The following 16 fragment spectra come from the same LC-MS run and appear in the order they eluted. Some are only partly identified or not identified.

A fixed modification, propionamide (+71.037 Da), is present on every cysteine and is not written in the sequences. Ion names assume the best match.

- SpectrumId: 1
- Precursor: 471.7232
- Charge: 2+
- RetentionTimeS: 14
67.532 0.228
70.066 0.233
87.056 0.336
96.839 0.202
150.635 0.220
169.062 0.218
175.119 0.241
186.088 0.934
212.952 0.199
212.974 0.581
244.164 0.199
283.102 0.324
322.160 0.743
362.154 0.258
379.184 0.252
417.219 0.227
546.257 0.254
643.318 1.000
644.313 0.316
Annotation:
175.119 y1 +R
417.219 y3 +QN
546.257 y4 +E
643.318 y5 +P
322.160 y5++
379.184 y6++ +N
186.088 b2 +AN
169.062 b2-NH3
283.102 b3-NH3
70.066 imm. P
87.056 imm. N
Assignment: ANNPEQNR - very high
Modifications: none
Chemical formula: C36H59N15O15
Bonds covered: 5 of 7
Protein: Staphylococcal nuclease domain-containing protein 1 (SND1, Q863B3)

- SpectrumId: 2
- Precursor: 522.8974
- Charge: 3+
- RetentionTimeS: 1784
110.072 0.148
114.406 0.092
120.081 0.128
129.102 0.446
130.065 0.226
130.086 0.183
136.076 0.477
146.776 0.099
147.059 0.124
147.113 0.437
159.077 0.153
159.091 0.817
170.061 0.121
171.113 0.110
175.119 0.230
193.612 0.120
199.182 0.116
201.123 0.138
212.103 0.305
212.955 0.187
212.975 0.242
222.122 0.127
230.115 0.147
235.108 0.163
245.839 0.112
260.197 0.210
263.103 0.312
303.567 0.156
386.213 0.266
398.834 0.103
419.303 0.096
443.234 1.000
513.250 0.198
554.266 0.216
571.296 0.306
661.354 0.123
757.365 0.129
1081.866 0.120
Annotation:
175.119 y1 +R
386.213 y3 +PN
193.612 y3++
443.234 y4 +G
222.122 y4++
571.296 y5 +Q
757.365 y6 +W
554.266 y5-NH3
159.077 int GT
212.103 int PN
136.076 imm. Y
159.091 imm. W
Assignment: YEQGTGCWQGPNR - high
Modifications: only the fixed ones
Chemical formula: C66H95N21O22S
Bonds covered: 5 of 12
Protein: Glucosidase 2 subunit beta (PRKCSH, Q28034)

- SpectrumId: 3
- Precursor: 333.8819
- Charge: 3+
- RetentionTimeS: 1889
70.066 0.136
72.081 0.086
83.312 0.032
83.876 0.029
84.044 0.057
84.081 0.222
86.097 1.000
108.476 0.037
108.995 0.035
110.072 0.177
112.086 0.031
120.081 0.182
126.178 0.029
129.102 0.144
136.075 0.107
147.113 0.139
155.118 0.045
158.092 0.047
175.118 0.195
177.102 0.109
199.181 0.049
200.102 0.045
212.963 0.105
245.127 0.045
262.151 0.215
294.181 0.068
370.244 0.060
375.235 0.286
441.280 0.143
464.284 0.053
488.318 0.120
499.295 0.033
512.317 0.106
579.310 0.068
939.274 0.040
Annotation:
175.118 y1 +R
262.151 y2 +S
375.235 y3 +I
488.318 y4 +L
370.244 b3 +KLQ
441.280 b4 +A
512.317 b5 +A
158.092 y1-NH3
245.127 y2-NH3
200.102 int QA
84.044 imm. Q-NH3
84.081 imm. K-NH3
86.097 imm. L/I
112.086 imm. R-NH3
Assignment: KLQAALISR - very high
Modifications: none
Chemical formula: C44H82N14O12
Bonds covered: 6 of 8
Protein: Golgin B1 (GOLGB1, A0AAA9SMB5)

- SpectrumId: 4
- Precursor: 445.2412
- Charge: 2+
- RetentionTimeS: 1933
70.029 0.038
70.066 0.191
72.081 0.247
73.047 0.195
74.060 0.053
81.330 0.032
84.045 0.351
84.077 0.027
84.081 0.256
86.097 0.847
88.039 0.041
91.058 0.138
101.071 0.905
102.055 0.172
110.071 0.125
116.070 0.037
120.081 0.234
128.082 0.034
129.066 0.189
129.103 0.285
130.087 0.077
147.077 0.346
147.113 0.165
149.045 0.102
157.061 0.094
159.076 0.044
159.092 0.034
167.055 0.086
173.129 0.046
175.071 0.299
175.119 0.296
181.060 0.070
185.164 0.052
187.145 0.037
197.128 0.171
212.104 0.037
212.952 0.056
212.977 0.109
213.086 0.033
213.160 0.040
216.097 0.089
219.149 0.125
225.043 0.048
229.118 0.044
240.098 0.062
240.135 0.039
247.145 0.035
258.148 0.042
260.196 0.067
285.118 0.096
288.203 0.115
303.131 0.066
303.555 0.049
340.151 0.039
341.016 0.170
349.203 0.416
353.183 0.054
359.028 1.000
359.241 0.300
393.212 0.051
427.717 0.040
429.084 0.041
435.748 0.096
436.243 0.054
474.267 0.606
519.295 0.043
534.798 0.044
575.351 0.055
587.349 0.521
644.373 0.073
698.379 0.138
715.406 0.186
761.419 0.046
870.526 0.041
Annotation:
175.119 y1 +R
288.203 y2 +L
359.241 y3 +A
474.267 y4 +D
587.349 y5 +L
715.406 y6 +Q
175.071 b2 +SS
303.131 b3 +Q
698.379 y6-NH3
349.203 y6-H2O++
393.212 y7-NH3++
157.061 b2-H2O
285.118 b3-H2O
147.077 a2
84.045 imm. Q-NH3
86.097 imm. L/I
88.039 imm. D
101.071 imm. Q
Assignment: SSQLDALR - very high
Modifications: none
Chemical formula: C36H64N12O14
Bonds covered: 6 of 7
Protein: Endoplasmic reticulum metallopeptidase 1 (ERMP1, A0ABI0NKG0)

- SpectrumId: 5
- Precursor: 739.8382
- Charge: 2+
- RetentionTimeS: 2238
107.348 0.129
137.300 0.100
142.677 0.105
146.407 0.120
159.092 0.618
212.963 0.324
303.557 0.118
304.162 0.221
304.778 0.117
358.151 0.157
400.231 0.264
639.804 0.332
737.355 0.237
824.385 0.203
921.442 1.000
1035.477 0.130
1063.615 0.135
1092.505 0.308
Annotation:
400.231 y4
737.355 y7 +SSY
824.385 y8 +S
921.442 y9 +P
1035.477 y10 +N
1092.505 y11 +G
639.804 y12++ +W
358.151 int WGN
159.092 imm. W
Assignment: EAWGNPSSSYPAGR - very high
Modifications: none
Chemical formula: C64H91N19O22
Bonds covered: 7 of 13
Protein: Selenocysteine lyase (SCLY, A2VDS1)

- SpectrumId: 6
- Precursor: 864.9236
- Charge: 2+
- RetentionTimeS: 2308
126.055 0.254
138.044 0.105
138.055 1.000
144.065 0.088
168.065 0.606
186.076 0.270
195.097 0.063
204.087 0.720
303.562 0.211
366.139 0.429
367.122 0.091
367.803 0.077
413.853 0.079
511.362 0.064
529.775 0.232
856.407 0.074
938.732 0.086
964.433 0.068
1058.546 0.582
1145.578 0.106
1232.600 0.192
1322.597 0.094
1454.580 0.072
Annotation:
1058.546 y11
529.775 y11++
1145.578 y12 +S
1232.600 y13 +S
366.139 b4-H2O
367.122 b4-NH3
856.407 prec-NH3++
Assignment: NGPDLSSPPLGPHGGNGR - low

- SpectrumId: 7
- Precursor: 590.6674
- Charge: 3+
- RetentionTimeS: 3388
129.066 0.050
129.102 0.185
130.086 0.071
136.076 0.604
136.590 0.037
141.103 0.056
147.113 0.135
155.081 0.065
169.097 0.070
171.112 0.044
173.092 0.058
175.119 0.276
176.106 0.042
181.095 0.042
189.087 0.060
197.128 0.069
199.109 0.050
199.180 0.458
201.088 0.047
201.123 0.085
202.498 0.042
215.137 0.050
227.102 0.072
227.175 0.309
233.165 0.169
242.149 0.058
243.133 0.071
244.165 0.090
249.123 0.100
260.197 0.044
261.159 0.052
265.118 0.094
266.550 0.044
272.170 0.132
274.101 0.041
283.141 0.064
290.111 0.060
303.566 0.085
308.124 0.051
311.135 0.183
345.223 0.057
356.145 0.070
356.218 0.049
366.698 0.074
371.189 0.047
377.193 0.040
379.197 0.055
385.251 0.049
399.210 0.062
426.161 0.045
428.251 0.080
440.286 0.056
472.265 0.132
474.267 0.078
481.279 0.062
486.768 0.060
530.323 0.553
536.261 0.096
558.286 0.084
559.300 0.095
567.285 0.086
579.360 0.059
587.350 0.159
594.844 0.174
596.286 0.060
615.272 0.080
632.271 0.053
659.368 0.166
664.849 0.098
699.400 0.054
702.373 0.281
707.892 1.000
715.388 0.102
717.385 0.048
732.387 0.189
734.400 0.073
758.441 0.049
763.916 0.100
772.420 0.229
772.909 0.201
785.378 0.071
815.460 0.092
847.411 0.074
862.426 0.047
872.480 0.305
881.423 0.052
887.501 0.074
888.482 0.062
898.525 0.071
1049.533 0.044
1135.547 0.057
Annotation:
175.119 y1 +R
272.170 y2 +P
136.590 y2++
385.251 y3 +L
579.360 y5 +PP
530.323 y10++
594.844 y11++ +E
659.368 y12++ +E
707.892 y13++ +P
472.265 y13+++
772.420 y14++ +E
227.175 b2 +LL
356.218 b3 +E
847.411 b8-H2O
199.180 a2
356.145 int EPE
Assignment: LLEPEEPGLGRPPLPR - very high
Modifications: none
Chemical formula: C80H132N22O23
Bonds covered: 9 of 15
Protein: Afadin (AFDN, A0A3Q1M9W3)

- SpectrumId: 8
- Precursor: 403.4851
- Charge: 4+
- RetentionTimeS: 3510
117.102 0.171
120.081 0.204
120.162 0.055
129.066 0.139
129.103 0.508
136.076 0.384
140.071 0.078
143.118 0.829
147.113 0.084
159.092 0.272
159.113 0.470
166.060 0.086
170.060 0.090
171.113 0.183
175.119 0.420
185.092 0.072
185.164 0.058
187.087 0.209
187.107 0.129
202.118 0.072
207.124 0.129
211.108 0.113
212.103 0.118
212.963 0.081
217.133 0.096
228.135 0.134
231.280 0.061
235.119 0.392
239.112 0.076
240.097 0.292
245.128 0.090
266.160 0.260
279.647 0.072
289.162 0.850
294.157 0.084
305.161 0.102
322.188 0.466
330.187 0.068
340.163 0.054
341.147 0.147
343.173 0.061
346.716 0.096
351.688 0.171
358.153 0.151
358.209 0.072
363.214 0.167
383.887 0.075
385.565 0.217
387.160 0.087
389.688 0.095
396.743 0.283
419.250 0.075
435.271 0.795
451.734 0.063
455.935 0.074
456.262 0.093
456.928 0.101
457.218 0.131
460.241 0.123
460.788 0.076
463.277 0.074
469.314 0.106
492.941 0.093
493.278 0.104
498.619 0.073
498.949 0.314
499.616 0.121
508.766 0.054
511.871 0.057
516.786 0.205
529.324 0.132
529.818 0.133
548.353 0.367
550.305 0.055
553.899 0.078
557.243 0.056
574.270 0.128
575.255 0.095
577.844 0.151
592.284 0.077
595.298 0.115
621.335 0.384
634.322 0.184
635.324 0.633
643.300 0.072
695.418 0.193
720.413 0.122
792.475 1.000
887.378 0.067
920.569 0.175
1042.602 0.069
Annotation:
175.119 y1 +R
322.188 y2 +F
435.271 y3 +L
548.353 y4 +L
695.418 y5 +F
792.475 y6 +P
396.743 y6++
920.569 y7 +K
460.788 y7++
529.324 y8++ +H
577.844 y9++ +P
385.565 y9+++
419.250 y10+++ +T
228.135 b2 +VQ
305.161 y2-NH3
211.108 b2-NH3
363.214 int PHK
120.081 imm. F
Assignment: VQQTPHKPFLLFR - very high
Modifications: none
Chemical formula: C77H119N21O17
Bonds covered: 11 of 12
Protein: long-chain-fatty-acid--CoA ligase (SLC27A2, F1MQP2)

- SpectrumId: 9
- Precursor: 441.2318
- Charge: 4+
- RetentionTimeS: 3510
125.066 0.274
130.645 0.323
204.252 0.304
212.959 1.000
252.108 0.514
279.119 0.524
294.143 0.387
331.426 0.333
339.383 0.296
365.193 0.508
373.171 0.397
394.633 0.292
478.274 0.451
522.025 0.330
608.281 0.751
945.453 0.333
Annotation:
608.281 y5
373.171 y6++ +H
945.453 y8 +VT
252.108 b2 +NH
365.193 b3 +L
478.274 b4 +L
Assignment: NHLLPEIVTHMQSSR - high
Modifications: none
Chemical formula: C75H124N24O23S
Bonds covered: 6 of 14

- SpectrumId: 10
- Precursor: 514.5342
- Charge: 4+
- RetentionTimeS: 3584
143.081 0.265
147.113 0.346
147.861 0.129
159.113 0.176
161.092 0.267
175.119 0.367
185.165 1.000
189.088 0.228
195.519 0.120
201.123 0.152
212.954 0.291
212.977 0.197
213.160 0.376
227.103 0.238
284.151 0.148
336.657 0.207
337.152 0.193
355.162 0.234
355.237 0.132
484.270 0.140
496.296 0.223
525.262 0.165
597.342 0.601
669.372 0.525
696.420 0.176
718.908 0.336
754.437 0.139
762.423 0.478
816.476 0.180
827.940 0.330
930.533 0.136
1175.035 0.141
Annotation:
147.113 y1 +K
816.476 y7
669.372 y12++
718.908 y13++ +V
762.423 y14++ +S
827.940 y15++ +M
213.160 b2 +VI
185.165 a2
161.092 int ST-CO
189.088 int ST
201.123 int IS
Assignment: VISTMSVGVDHLALDEIKK - high
Modifications: none
Chemical formula: C90H155N23O29S
Bonds covered: 7 of 18
Protein: Glyoxylate reductase/hydroxypyruvate reductase (GRHPR, F1MB84)

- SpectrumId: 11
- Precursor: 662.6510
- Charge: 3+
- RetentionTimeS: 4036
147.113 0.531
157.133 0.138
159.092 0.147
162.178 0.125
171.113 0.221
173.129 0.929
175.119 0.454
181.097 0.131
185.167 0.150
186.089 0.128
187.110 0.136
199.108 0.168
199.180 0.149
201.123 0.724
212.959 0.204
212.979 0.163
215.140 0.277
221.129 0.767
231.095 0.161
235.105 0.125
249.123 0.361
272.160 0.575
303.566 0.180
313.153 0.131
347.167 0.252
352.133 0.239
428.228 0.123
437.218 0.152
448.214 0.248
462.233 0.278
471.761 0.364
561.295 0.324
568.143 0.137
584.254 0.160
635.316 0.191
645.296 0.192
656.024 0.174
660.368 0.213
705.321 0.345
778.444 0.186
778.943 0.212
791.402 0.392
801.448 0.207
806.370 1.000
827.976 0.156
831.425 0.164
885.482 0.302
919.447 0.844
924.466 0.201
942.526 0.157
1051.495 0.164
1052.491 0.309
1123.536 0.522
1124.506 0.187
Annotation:
147.113 y1 +K
462.233 y3 +WE
705.321 y5 +NE
806.370 y6 +T
919.447 y7 +I
249.123 b2 +TF
645.296 y11-H2O++
221.129 a2
159.092 imm. W
Assignment: TFLETSTDTAITNEWEK - high
Modifications: none
Chemical formula: C87H132N20O33
Bonds covered: 6 of 16
Protein: Protein 4.1 (EPB41L3, E1B7S3)

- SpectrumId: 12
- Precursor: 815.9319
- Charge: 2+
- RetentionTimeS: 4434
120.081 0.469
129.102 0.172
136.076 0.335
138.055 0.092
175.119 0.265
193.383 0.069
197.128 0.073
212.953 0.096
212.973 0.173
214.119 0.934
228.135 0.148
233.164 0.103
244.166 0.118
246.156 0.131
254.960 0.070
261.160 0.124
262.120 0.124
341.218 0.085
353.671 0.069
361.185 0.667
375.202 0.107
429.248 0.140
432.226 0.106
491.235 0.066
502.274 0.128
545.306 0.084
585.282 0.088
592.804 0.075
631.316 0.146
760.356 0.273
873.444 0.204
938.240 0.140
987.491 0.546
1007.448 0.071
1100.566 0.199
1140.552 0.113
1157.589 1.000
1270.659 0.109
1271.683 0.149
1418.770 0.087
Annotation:
175.119 y1 +R
246.156 y2 +A
502.274 y4 +QQ
631.316 y5 +E
760.356 y6 +E
873.444 y7 +L
987.491 y8 +N
1100.566 y9 +L
1157.589 y10 +G
1270.659 y11 +L
214.119 b2 +VN
361.185 b3 +F
1140.552 y10-NH3
228.135 int LN
233.164 int FL-CO
261.160 int FL
262.120 int NF
341.218 int LNL
375.202 int NFL
432.226 int NFLG
120.081 imm. F
Assignment: VNFLGLNLEEQQAR - very high
Modifications: none
Chemical formula: C71H115N21O23
Bonds covered: 11 of 13
Protein: Angiotensin-converting enzyme (ACE, P12820)

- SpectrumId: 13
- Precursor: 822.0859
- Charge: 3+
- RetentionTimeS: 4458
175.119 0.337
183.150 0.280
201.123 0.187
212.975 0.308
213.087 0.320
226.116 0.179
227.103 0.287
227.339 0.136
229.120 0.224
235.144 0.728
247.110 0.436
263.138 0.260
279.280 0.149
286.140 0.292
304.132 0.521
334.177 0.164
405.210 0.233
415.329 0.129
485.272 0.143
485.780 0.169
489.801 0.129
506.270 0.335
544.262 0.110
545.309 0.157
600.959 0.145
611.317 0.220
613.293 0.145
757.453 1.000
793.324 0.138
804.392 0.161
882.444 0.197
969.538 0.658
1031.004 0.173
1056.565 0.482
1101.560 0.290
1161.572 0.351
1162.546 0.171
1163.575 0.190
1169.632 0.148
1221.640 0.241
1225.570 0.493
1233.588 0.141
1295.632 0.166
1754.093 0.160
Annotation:
175.119 y1 +R
757.453 y7
969.538 y9 +PD
485.272 y9++
1056.565 y10 +S
1169.632 y11 +L
1101.560 y20++
263.138 b2 +YV
334.177 b3 +A
405.210 b4 +A
235.144 a2
Assignment: YVAAVYEHQSFLSPDPLALTSR - high
Modifications: none
Chemical formula: C113H170N28O34
Bonds covered: 8 of 21
Protein: Biotinidase (BTD, A6QQ07)

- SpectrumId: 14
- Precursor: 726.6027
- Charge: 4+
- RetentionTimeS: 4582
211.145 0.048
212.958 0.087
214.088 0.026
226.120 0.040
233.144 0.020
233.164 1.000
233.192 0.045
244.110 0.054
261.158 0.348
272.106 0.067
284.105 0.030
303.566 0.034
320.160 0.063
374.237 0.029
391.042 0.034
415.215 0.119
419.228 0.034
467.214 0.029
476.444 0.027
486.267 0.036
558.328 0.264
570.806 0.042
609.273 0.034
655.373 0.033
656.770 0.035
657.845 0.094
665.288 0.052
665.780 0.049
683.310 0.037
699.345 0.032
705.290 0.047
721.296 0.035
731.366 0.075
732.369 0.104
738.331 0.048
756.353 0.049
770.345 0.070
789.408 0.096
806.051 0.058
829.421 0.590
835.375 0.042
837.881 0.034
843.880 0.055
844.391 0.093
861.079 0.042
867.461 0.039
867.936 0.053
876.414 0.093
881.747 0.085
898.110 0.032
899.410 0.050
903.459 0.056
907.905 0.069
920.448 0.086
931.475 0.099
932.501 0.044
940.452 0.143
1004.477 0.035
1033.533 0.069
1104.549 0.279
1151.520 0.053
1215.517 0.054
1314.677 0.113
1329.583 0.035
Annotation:
558.328 y5
829.421 y7 +PC
415.215 y7++
1104.549 y9 +FQ
1314.677 y11 +PL
657.845 y11++
261.158 b2 +FI
374.237 b3 +L
732.369 b6 +DGW
738.331 b12++
843.880 b14++ +NP
881.747 b22+++
940.452 y8-NH3
665.288 b11-H2O++
835.375 b14-NH3++
233.164 a2
211.145 int PL
226.120 int QP
244.110 int PC-CO
272.106 int PC
486.267 int PLFQ
Assignment: FILDGWHEM[Oxidation]DSKNPLFQPCPSLNK - high
Modifications: oxidation on M9
Chemical formula: C131H195N33O38S2
Bonds covered: 10 of 23
Likely interfering peptide: GVYVLMSGLDLER [z=2] - b3 320.160, b4 419.228, y7 789.408, y8 920.448, y9 1033.533

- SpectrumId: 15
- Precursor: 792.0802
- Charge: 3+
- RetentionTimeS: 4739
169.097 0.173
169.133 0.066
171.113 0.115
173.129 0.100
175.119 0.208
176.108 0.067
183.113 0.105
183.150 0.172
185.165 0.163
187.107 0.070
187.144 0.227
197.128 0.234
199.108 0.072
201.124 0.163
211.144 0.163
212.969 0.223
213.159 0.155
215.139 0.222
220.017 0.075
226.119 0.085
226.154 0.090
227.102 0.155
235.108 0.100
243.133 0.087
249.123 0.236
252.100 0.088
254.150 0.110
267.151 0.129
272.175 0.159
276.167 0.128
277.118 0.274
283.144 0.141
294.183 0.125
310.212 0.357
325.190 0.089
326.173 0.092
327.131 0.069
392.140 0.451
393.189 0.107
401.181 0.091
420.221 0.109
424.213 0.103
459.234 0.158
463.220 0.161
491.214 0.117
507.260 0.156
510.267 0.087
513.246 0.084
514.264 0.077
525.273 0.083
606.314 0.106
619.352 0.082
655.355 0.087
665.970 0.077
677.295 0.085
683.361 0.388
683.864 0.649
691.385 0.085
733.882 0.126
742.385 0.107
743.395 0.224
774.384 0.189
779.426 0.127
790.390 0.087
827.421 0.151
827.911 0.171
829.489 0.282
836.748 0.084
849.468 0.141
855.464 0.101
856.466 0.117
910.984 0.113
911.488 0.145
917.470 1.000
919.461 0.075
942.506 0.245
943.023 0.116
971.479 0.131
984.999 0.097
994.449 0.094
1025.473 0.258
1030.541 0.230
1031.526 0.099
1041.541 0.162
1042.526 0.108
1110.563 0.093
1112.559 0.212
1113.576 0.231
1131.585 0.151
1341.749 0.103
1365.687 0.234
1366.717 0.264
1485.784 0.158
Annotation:
917.470 y9
459.234 y9++
1030.541 y10 +L
1131.585 y11 +T
1341.749 y13 +PL
1485.784 y15 +SG
743.395 y15++
849.468 y17++ +IV
942.506 y18++ +W
277.118 b2 +FE
392.140 b3 +D
491.214 b4 +V
677.295 b5 +W
790.390 b6 +I
507.260 y10-NH3++
1113.576 y11-H2O
1112.559 b10-H2O
249.123 a2
401.181 int DVW
514.264 int DVWI
Assignment: FEDVWIVSGPLTLPQTGSDGKK - high
Modifications: none
Chemical formula: C108H168N26O34
Bonds covered: 10 of 21
Protein: Nuclease EXOG, mitochondrial (EXOG, E1BAZ9)

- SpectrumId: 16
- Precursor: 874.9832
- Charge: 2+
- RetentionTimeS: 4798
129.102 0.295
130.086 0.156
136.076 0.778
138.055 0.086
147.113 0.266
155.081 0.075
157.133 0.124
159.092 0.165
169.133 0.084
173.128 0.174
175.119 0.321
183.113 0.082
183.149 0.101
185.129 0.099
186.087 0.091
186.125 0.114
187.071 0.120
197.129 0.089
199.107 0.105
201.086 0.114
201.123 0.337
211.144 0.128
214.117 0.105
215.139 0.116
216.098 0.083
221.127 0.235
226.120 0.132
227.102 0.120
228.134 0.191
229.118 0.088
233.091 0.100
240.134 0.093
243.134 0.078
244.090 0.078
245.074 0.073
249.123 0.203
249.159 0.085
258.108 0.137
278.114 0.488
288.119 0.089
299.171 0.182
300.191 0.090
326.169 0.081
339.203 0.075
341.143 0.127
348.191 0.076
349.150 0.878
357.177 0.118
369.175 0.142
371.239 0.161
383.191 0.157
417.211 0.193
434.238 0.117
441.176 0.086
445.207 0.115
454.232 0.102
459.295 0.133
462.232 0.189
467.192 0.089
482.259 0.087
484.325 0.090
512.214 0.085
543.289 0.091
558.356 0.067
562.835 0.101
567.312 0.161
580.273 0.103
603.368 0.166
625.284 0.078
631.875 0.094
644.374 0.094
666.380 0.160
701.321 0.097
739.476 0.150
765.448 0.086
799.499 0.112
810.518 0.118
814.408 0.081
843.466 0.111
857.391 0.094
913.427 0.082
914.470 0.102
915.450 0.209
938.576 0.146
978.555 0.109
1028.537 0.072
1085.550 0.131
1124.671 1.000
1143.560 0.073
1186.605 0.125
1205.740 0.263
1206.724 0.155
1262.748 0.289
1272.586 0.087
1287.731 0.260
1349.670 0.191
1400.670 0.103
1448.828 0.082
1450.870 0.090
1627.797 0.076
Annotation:
147.113 y1 +K
459.295 y4 +VNV
558.356 y5 +V
799.499 y8 +GLA
1124.671 y11 +PLD
562.835 y11++
1287.731 y12 +Y
644.374 y12++
278.114 b2 +YN
349.150 b3 +A
462.232 b4 +L
129.102 y1-H2O
130.086 y1-NH3
445.207 b4-NH3
434.238 a4
299.171 int NAL
326.169 int PLD
348.191 int ALY
357.177 int DGLA
383.191 int PLDG
567.312 int PLDGLA
136.076 imm. Y
Assignment: YNALYPLDGLAVVNVK - very high
Modifications: none
Chemical formula: C82H129N19O23
Bonds covered: 8 of 15
Protein: Exocyst complex component 8 (EXOC8, A4IF89)
Likely interfering peptide: SLVWGPGLQAGVVLPVR [z=2] - y1 175.119, b2 201.123, b3 300.191, y3 371.239, y4 484.325, b5 543.289, y8 810.518, y9 938.576, y12 1205.740, y13 1262.748, y14 1448.828

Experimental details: Sample origin: Bos taurus. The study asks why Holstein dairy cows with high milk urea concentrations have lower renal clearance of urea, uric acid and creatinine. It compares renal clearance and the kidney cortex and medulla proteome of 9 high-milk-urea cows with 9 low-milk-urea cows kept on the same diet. Sample conditions: strain: German Holstein; material: kidney cortex and medulla; medium: total mixed ration, 15% crude protein. Digestion protease: trypsin. Data were collected on Q Exactive HF.